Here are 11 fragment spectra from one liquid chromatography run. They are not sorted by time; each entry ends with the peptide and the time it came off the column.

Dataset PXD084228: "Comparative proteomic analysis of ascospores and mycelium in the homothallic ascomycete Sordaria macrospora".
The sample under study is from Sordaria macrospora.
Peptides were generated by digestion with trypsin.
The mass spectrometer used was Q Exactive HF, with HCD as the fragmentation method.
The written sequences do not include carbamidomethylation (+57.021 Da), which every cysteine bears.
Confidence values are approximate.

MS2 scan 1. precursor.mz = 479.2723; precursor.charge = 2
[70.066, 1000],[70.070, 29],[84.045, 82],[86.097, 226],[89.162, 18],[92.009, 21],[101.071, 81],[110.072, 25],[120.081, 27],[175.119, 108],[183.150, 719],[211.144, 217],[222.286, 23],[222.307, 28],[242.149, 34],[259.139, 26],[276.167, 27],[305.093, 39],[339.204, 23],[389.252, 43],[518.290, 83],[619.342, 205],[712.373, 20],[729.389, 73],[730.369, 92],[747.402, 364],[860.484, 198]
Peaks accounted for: 175.119 = y1 +R | 276.167 = y2 +T | 389.252 = y3 +L | 518.290 = y4 +E | 619.342 = y5 +T | 747.402 = y6 +Q | 860.484 = y7 +L | 211.144 = b2 +PL | 339.204 = b3 +Q | 259.139 = y2-NH3 | 729.389 = y6-H2O | 730.369 = y6-NH3 | 183.150 = a2 | 242.149 = int. LQ | 70.066 = Imm-P | 84.045 = Imm-E-H2O | 86.097 = Imm-L/I | 101.071 = Imm-Q
Match: PLQTELTR
Probability: 99%
Elution time: 19.3 minutes

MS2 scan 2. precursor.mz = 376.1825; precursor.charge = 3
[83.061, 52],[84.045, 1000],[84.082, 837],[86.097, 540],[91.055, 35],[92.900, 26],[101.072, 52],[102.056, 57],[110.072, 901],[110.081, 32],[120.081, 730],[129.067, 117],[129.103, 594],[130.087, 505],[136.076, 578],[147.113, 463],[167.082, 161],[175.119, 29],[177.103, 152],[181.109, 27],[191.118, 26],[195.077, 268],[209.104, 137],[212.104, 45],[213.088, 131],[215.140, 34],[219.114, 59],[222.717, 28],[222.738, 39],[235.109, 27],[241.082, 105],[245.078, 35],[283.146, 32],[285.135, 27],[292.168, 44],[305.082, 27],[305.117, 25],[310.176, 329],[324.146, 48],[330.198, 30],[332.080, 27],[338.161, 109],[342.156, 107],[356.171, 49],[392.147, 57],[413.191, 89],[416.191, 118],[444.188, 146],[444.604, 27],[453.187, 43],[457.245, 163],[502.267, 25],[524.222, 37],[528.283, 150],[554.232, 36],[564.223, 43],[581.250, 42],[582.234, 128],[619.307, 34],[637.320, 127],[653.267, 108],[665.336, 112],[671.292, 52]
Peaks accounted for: 147.113 = y1 +K | 310.176 = y2 +Y | 457.245 = y3 +F | 528.283 = y4 +A | 665.336 = y5 +H | 129.103 = y1-H2O | 130.087 = y1-NH3 | 292.168 = y2-H2O | 241.082 = b2-NH3 | 444.188 = b4-H2O | 581.250 = b5-H2O | 582.234 = b5-NH3 | 653.267 = b6-NH3 | 101.072 = a1 | 181.109 = int. HA-CO | 191.118 = int. AF-CO | 209.104 = int. HA | 219.114 = int. AF | 285.135 = int. FH | 342.156 = int. GFH | 356.171 = int. FHA | 413.191 = int. GFHA | 84.045 = Imm-E-H2O | 84.082 = Imm-K-NH3 | 102.056 = Imm-E | 110.072 = Imm-H | 120.081 = Imm-F | 136.076 = Imm-Y
Match: QEGFHAFYK
Probability: 99%
Elution time: 21.3 minutes

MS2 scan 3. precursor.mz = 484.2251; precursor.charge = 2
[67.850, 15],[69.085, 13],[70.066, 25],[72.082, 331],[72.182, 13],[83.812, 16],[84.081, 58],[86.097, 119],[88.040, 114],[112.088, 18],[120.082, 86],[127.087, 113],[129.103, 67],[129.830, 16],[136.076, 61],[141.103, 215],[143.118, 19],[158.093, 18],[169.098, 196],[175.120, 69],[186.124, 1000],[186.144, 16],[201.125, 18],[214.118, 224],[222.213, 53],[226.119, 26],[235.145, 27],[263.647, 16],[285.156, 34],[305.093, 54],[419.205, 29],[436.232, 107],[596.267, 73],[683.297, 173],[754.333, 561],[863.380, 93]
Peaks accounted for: 175.120 = y1 +R | 436.232 = y4 +GGF | 596.267 = y5 +C | 683.297 = y6 +S | 754.333 = y7 +A | 214.118 = b2 +NV | 285.156 = b3 +A | 158.093 = y1-NH3 | 419.205 = y4-NH3 | 186.124 = a2 | 305.093 = int. SCG | 72.082 = Imm-V | 112.088 = Imm-R-NH3 | 120.082 = Imm-F
Match: NVASCGGFR
Probability: 99%
Elution time: 16.2 minutes

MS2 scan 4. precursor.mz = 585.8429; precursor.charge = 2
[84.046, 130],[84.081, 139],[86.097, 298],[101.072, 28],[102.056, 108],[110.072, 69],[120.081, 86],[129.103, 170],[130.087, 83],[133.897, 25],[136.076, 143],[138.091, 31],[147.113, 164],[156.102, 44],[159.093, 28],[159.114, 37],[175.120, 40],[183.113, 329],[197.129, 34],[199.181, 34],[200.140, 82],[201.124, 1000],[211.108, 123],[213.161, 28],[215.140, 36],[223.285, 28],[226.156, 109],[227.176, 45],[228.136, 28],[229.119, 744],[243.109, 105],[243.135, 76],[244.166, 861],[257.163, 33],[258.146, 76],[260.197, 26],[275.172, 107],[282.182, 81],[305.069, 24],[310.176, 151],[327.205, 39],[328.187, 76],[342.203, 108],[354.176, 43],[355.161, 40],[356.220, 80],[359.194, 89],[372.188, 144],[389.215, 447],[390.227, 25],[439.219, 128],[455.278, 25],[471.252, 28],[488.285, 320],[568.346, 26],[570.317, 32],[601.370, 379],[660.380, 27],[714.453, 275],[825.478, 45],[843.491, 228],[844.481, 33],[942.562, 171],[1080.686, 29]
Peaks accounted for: 147.113 = y1 +K | 275.172 = y2 +Q | 389.215 = y3 +N | 488.285 = y4 +V | 601.370 = y5 +L | 714.453 = y6 +L | 843.491 = y7 +E | 942.562 = y8 +V | 229.119 = b2 +EV | 328.187 = b3 +V | 570.317 = b5 +EL | 129.103 = y1-H2O | 130.087 = y1-NH3 | 257.163 = y2-H2O | 258.146 = y2-NH3 | 372.188 = y3-NH3 | 471.252 = y4-NH3 | 825.478 = y7-H2O | 211.108 = b2-H2O | 310.176 = b3-H2O | 439.219 = b4-H2O | 102.056 = a1 | 201.124 = a2 | 199.181 = int. LL-CO | 213.161 = int. LV | 215.140 = int. EL-CO | 227.176 = int. LL | 243.109 = int. NQ | 243.135 = int. EL | 327.205 = int. LVN | 342.203 = int. VEL | 356.220 = int. ELL | 84.046 = Imm-E-H2O | 84.081 = Imm-K-NH3 | 86.097 = Imm-L/I | 101.072 = Imm-Q
Match: EVVELLVNQK
Probability: 99%
Elution time: 38.1 minutes

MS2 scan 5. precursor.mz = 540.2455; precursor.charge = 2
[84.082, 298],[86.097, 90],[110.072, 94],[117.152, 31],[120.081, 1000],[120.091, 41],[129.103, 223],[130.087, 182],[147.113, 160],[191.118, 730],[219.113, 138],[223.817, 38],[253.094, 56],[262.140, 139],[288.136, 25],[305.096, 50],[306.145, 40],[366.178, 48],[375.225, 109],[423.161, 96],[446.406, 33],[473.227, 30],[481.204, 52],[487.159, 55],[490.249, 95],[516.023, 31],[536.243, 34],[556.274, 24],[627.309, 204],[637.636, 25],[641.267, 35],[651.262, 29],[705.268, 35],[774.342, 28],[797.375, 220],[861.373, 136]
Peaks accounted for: 147.113 = y1 +K | 262.140 = y2 +D | 375.225 = y3 +I | 490.249 = y4 +D | 627.309 = y5 +H | 774.342 = y6 +M[Oxidation] | 861.373 = y7 +S | 219.113 = b2 +AF | 306.145 = b3 +S | 705.268 = b6 +M[Oxidation]HD | 129.103 = y1-H2O | 130.087 = y1-NH3 | 473.227 = y4-NH3 | 797.375 = y7-CH4SO | 288.136 = b3-H2O | 641.267 = b6-CH4SO | 191.118 = a2 | 253.094 = int. HD | 366.178 = int. HDI | 481.204 = int. HDID | 487.159 = int. SM[Oxidation]HD | 84.082 = Imm-K-NH3 | 86.097 = Imm-L/I | 110.072 = Imm-H | 120.081 = Imm-F
Match: AFSM[Oxidation]HDIDK
Probability: 99%
Elution time: 15.2 minutes

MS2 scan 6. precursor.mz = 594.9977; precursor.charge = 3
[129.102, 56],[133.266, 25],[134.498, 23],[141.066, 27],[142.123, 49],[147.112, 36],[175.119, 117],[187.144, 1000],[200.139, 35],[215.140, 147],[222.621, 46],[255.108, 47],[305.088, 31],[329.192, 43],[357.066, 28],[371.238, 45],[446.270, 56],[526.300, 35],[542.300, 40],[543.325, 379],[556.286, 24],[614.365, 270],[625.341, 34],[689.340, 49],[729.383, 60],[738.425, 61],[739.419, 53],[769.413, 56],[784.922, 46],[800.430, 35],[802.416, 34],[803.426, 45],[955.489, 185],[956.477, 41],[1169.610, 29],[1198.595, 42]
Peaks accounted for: 175.119 = y1 +R | 446.270 = y4 +SIA | 543.325 = y5 +P | 614.365 = y6 +A | 729.383 = y7 +D | 800.430 = y8 +A | 1198.595 = y12 | 784.922 = y15 2+ +TLR | 215.140 = b2 +TI | 1169.610 = b11 | 769.413 = b15 2+ | 526.300 = y5-NH3 | 187.144 = a2 | 371.238 = int. TLR
Match: TITLRPATEADAPSIAR
Probability: 99%
Elution time: 29.3 minutes

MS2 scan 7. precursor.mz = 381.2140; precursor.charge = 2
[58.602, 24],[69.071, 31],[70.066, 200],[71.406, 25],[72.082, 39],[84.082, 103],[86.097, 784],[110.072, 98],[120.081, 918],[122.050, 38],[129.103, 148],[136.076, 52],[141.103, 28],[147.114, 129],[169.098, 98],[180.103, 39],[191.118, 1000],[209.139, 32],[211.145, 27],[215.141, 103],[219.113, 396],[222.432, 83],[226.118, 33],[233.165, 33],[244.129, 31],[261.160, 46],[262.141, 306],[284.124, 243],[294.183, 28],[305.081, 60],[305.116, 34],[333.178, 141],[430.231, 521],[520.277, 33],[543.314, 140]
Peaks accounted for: 147.114 = y1 +K | 262.141 = y2 +D | 333.178 = y3 +A | 430.231 = y4 +P | 543.314 = y5 +L | 219.113 = b2 +AF | 129.103 = y1-H2O | 244.129 = y2-H2O | 191.118 = a2 | 141.103 = int. PA-CO | 169.098 = int. PA | 211.145 = int. LP | 233.165 = int. FL-CO | 261.160 = int. FL | 284.124 = int. PAD | 70.066 = Imm-P | 84.082 = Imm-K-NH3 | 86.097 = Imm-L/I | 120.081 = Imm-F
Match: AFLPADK
Probability: 99%
Elution time: 20.3 minutes

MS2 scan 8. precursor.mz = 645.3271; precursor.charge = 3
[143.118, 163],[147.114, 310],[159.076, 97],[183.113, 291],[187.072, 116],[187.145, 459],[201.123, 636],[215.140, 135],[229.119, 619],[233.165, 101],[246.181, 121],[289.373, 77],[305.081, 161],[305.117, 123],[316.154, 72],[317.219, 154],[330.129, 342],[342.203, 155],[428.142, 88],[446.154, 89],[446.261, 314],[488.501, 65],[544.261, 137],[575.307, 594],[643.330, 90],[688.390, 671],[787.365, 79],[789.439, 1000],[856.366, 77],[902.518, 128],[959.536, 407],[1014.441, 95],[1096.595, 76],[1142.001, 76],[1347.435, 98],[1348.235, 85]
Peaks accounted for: 147.114 = y1 +K | 246.181 = y2 +V | 317.219 = y3 +A | 446.261 = y4 +E | 575.307 = y5 +E | 688.390 = y6 +L | 789.439 = y7 +T | 902.518 = y8 +L | 959.536 = y9 +G | 229.119 = b2 +LD | 342.203 = b3 +L | 856.366 = b9-H2O | 1014.441 = b11-H2O | 201.123 = a2 | 159.076 = int. TG | 187.072 = int. GE | 187.145 = int. LT-CO | 215.140 = int. LT | 330.129 = int. EEA
Match: LDLSGDGESTGLTLEEAVK
Probability: 99%
Elution time: 56.3 minutes

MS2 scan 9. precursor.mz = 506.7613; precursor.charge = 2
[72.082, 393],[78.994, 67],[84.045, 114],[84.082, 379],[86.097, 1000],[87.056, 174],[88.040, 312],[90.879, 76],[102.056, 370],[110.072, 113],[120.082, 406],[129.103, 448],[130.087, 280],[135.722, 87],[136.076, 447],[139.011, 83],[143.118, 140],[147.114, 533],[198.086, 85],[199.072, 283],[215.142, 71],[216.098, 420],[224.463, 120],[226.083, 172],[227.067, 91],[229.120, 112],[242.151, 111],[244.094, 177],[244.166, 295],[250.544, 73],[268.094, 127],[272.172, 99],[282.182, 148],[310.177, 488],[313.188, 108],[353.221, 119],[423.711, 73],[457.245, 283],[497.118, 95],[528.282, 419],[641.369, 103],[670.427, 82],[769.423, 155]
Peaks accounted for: 147.114 = y1 +K | 310.177 = y2 +Y | 457.245 = y3 +F | 528.282 = y4 +A | 641.369 = y5 +L | 769.423 = y7 +GA | 244.094 = b2 +NE | 129.103 = y1-H2O | 130.087 = y1-NH3 | 226.083 = b2-H2O | 227.067 = b2-NH3 | 87.056 = a1 | 216.098 = a2 | 242.151 = int. GAL | 313.188 = int. GALA | 84.045 = Imm-E-H2O | 84.082 = Imm-K-NH3 | 86.097 = Imm-L/I | 102.056 = Imm-E | 120.082 = Imm-F | 136.076 = Imm-Y
Match: NEGALAFYK
Probability: 99%
Elution time: 28.3 minutes

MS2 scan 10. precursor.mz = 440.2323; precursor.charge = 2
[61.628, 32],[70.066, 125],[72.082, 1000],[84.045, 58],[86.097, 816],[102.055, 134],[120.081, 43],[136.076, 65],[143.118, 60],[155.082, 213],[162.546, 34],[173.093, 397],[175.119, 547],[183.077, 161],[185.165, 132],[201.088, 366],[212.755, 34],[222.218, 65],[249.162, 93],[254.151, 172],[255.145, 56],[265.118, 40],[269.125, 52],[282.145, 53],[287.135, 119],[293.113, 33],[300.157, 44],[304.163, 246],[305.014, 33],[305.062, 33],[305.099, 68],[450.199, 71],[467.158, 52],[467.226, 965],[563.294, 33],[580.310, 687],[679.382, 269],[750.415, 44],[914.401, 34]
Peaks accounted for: 175.119 = y1 +R | 304.163 = y2 +E | 467.226 = y3 +Y | 580.310 = y4 +L | 679.382 = y5 +V | 750.415 = y6 +A | 201.088 = b2 +EA | 300.157 = b3 +V | 287.135 = y2-NH3 | 450.199 = y3-NH3 | 183.077 = b2-H2O | 282.145 = b3-H2O | 102.055 = a1 | 173.093 = a2 | 265.118 = int. YE-CO | 293.113 = int. YE | 72.082 = Imm-V | 84.045 = Imm-E-H2O | 86.097 = Imm-L/I | 136.076 = Imm-Y
Match: EAVLYER
Probability: 99%
Elution time: 18.5 minutes

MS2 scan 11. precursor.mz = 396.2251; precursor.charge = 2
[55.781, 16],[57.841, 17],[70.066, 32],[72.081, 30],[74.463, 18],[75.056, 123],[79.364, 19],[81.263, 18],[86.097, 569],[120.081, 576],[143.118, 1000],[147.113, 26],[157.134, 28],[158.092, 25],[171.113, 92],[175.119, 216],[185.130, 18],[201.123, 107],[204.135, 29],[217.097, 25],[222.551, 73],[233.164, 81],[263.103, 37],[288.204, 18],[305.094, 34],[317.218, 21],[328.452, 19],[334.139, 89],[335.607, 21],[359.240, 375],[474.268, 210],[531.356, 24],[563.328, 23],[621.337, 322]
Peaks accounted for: 175.119 = y1 +R | 288.204 = y2 +I | 359.240 = y3 +A | 474.268 = y4 +D | 621.337 = y5 +F | 171.113 = b2 +GI | 158.092 = y1-NH3 | 143.118 = a2 | 157.134 = int. AI-CO | 185.130 = int. AI | 263.103 = int. FD | 334.139 = int. FDA | 86.097 = Imm-L/I | 120.081 = Imm-F
Match: GIFDAIR
Probability: 98%
Elution time: 42.0 minutes